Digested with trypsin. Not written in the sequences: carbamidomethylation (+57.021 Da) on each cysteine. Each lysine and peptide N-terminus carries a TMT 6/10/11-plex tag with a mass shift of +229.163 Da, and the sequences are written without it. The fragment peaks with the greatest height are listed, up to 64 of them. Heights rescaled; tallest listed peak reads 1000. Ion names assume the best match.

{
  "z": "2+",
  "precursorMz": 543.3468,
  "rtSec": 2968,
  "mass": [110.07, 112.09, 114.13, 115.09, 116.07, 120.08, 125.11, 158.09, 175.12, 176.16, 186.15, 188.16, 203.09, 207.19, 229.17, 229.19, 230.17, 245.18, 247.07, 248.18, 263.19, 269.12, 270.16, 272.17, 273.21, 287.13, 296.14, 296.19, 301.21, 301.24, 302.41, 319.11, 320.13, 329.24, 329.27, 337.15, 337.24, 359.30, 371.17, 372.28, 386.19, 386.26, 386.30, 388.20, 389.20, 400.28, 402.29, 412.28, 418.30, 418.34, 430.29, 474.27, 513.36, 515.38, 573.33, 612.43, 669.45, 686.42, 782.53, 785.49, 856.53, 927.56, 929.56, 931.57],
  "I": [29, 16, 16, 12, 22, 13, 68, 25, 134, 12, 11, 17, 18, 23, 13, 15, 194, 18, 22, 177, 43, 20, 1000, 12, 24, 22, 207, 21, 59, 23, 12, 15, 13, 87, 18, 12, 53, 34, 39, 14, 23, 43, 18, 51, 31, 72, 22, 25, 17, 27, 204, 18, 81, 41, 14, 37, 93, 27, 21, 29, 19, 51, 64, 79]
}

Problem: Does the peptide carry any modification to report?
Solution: None.

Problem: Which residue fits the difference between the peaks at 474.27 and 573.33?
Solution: The observed gap, 99.06, agrees with the residue mass of valine (V), 99.07.

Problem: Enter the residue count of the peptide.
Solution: Number of residues: 8.

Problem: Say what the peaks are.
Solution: 175.12 = y1 | 474.27 = y4 | 573.33 = y5 | 686.42 = y6 | 785.49 = y7 | 301.21 = b1 | 400.28 = b2 | 513.36 = b3 | 612.43 = b4 | 669.45 = b5 | 782.53 = b6 | 158.09 = y1-NH3 | 287.13 = y2-NH3 | 273.21 = a1 | 372.28 = a2 | 112.09 = R-NH3 immonium | 230.17 = whole tag

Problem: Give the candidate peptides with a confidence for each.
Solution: AVLVGLER
Conf.: near certain, 99%
Not ruled out: none